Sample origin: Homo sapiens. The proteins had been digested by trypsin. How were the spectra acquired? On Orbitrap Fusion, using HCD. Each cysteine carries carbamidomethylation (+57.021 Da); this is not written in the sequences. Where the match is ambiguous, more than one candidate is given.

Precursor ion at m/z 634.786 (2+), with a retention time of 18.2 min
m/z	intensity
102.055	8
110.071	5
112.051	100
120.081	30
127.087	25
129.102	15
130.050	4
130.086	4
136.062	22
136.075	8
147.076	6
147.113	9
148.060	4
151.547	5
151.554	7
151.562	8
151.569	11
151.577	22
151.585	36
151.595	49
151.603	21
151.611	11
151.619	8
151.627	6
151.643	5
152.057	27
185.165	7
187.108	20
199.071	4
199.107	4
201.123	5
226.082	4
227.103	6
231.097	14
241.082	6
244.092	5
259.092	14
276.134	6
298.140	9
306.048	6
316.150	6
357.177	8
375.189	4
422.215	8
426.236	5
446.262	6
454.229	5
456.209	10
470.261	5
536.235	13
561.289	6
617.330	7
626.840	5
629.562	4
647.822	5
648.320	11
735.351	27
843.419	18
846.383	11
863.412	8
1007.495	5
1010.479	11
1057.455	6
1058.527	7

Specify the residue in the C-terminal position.
Lysine (K)

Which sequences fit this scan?
EEFQSSDGEIK 99%

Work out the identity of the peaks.
102.06,a1
120.08,immonium F
129.10,y1-H2O
130.09,y1-NH3
147.11,y1
231.10,a2
241.08,b2-H2O
259.09,b2
316.15,y6-NH3++
446.26,y4
561.29,y5
648.32,y6
735.35,y7
846.38,y8-NH3
863.41,y8
1010.48,y9